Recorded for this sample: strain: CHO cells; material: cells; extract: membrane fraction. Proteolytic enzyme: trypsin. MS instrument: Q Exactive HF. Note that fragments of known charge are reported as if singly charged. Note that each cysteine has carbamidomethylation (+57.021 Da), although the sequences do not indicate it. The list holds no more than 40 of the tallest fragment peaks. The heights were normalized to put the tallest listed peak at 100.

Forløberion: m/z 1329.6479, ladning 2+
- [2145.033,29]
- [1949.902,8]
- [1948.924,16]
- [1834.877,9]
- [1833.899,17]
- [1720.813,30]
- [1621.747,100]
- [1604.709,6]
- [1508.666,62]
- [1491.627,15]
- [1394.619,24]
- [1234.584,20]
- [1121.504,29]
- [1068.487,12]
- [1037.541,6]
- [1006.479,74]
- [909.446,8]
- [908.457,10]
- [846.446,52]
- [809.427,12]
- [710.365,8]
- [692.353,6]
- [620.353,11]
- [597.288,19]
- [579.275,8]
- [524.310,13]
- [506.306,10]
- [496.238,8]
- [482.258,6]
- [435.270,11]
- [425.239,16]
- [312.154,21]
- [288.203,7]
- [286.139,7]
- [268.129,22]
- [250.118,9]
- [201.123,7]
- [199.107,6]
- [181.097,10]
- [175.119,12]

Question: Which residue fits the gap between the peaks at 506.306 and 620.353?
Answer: That is a gap of 114.047, so it matches asparagine (N) (residue mass 114.043).

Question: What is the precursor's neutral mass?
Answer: That works out to 2657.281 Da: (m/z − 1.00728) × 2.

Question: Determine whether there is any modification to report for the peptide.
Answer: No, none to report.

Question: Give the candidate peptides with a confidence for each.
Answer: DLPTSPVDLVINCLDCPENAFLR
Estimated probability: 0.99

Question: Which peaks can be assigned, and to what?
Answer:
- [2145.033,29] [y18]
- [1949.902,8] [?]
- [1948.924,16] [y16]
- [1834.877,9] [?]
- [1833.899,17] [y15]
- [1720.813,30] [y14]
- [1621.747,100] [y13]
- [1604.709,6] [y13-NH3]
- [1508.666,62] [y12]
- [1491.627,15] [y12-NH3]
- [1394.619,24] [y11]
- [1234.584,20] [y10]
- [1121.504,29] [y9]
- [1068.487,12] [?]
- [1037.541,6] [b10]
- [1006.479,74] [y8]
- [909.446,8] [?]
- [908.457,10] [y15-H2O²⁺]
- [846.446,52] [y7]
- [809.427,12] [?]
- [710.365,8] [b7]
- [692.353,6] [b7-H2O]
- [620.353,11] [y5]
- [597.288,19] [int. PTSPVD]
- [579.275,8] [?]
- [524.310,13] [int. PVDLV]
- [506.306,10] [y4]
- [496.238,8] [b5-H2O]
- [482.258,6] [int. PTSPV]
- [435.270,11] [y3]
- [425.239,16] [int. PVDL]
- [312.154,21] [int. PVD]
- [288.203,7] [y2]
- [286.139,7] [int. PTS]
- [268.129,22] [int. PTS-H2O]
- [250.118,9] [?]
- [201.123,7] [a2]
- [199.107,6] [int. PT]
- [181.097,10] [int. PT-H2O]
- [175.119,12] [y1]

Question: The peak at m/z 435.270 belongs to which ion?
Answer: It is y3 at m/z 435.270: the last 3 residues (FLR), charge 1+.